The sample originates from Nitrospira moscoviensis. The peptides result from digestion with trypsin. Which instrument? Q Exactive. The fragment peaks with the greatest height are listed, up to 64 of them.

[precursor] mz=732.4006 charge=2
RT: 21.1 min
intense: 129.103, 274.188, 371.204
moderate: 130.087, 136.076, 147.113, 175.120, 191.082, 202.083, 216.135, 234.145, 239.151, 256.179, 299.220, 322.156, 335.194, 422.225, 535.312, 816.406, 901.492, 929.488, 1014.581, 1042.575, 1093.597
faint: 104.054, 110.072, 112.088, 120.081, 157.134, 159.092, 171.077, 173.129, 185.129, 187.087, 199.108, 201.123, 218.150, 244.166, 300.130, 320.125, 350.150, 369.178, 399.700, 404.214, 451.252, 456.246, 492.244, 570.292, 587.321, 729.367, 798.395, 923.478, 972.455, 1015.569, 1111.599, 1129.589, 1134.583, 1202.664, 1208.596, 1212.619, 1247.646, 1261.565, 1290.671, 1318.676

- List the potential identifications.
  VRN[Deamidated]GIGMSILSTSK
Probability correct: 99%

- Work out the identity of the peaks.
  147.113 is y1 +K, 234.145 is y2 +S, 335.194 is y3 +T, 422.225 is y4 +S, 535.312 is y5 +L, 1093.597 is y11, 256.179 is b2 +VR, 371.204 is b3 +N[Deamidated], 729.367 is b7, 816.406 is b8 +S, 929.488 is b9 +I, 1042.575 is b10 +L, 129.103 is y1-H2O, 130.087 is y1-NH3, 216.135 is y2-H2O, 404.214 is y4-H2O, 239.151 is b2-NH3, 798.395 is b8-H2O, 399.700 is b8-H2O²⁺, 456.246 is b9-H2O²⁺, 1111.599 is b11-H2O, 901.492 is a9, 1014.581 is a10, 173.129 is int(SI-CO), 201.123 is int(SI), 104.054 is Imm-M, 112.088 is Imm-R-NH3

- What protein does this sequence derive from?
  Small ribosomal subunit protein uS8 (rpsH, A0A0K2G9M0), residues 96 to 109.

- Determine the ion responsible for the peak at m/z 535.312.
  It is y5 at m/z 535.312: the last 5 residues (LSTSK), charge 1+.